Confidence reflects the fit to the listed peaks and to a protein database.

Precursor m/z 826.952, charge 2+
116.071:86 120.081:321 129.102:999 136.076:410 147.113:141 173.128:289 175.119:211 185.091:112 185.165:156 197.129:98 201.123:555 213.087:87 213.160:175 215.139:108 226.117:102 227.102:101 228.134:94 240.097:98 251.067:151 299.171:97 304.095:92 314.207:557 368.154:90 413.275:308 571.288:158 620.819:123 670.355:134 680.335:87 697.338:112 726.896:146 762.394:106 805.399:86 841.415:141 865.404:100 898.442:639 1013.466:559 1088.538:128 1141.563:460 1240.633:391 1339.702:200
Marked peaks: 120.081: imm F; 136.076: imm Y; 173.128: a2; 175.119: y1; 185.165: int. VI-CO; 201.123: b2; 213.160: int. VI; 314.207: b3; 413.275: b4; 571.288: y10 2+; 620.819: y11 2+; 670.355: y12 2+; 726.896: y13 2+; 841.415: y7; 898.442: y8; 1013.466: y9; 1141.563: y10; 1240.633: y11; 1339.702: y12
Top candidate: TVIVVKDGPGFYTTR
Match confidence: 99%
Lower-ranked matches: none
PTMs: none
Molecular formula: C76H121N19O22
Monoisotopic mass: 1651.8934 Da
Matched intensity: 66%
Precursor neutral mass: 1651.889 Da

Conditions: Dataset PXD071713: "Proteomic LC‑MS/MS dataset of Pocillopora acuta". Sample from Pocillopora acuta. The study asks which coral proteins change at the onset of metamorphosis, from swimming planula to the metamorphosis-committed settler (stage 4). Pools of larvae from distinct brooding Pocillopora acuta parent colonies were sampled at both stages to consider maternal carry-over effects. Sample details: material: whole larvae (pool of 10); time: planula larva. The sample was digested using trypsin. Fragmentation: HCD; instrument: Q Exactive HF.